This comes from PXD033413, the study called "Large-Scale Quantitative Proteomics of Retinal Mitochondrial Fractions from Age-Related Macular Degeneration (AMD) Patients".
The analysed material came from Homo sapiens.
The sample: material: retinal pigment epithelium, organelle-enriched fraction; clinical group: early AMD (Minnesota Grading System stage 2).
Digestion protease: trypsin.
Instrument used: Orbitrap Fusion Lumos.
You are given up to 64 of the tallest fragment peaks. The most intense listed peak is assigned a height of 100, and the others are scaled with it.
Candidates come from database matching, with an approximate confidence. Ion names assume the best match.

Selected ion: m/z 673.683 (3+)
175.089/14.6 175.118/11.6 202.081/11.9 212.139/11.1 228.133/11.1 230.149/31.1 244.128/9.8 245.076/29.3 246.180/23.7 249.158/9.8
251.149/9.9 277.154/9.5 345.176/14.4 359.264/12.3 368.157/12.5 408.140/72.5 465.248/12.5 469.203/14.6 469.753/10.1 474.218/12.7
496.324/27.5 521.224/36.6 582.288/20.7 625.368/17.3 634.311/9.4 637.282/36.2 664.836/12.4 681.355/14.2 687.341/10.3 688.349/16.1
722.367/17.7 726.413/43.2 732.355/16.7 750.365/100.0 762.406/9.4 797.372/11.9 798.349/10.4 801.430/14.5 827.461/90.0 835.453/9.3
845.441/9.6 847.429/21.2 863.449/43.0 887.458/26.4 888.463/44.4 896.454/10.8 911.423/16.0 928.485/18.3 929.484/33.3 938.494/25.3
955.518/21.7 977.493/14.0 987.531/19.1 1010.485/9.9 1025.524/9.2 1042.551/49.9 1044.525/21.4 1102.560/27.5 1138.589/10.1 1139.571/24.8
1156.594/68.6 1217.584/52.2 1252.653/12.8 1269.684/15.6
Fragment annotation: 246.180 -> y2 +VK; 359.264 -> y3 +I; 496.324 -> y4 +H; 625.368 -> y5 +E; 726.413 -> y6 +T; 827.461 -> y7 +T; 955.518 -> y8 +Q; 1042.551 -> y9 +S; 1156.594 -> y10 +N; 1269.684 -> y11 +I; 230.149 -> b2 +TK; 345.176 -> b3 +D; 474.218 -> b4 +E; 637.282 -> b5 +Y; 750.365 -> b6 +L; 863.449 -> b7 +I; 977.493 -> b8 +N; 938.494 -> y8-NH3; 469.753 -> y8-NH3^2; 1025.524 -> y9-NH3; 1138.589 -> y10-H2O; 1139.571 -> y10-NH3; 1252.653 -> y11-NH3; 212.139 -> b2-H2O; 732.355 -> b6-H2O; 845.441 -> b7-H2O; 722.367 -> a6; 835.453 -> a7; 202.081 -> int. NS; 228.133 -> int. IN; 244.128 -> int. KD; 245.076 -> int. DE; 249.158 -> int. YL-CO; 251.149 -> int. HI; 277.154 -> int. YL; 368.157 -> int. TEH; 408.140 -> int. DEY; 469.203 -> int. TTEH; 521.224 -> int. DEYL
Leading candidate: TKDEYLINSQTTEHIVK
Certainty: 0.99
Formula: C88H143N23O31
Calculated monoisotopic mass: 2018.0320 Da
From protein: Isoleucine--tRNA ligase, mitochondrial (IARS2, Q9NSE4)
Location: 539-555
Taxon: Homo sapiens
Stretches of unproven order: T1-K2, V16-K17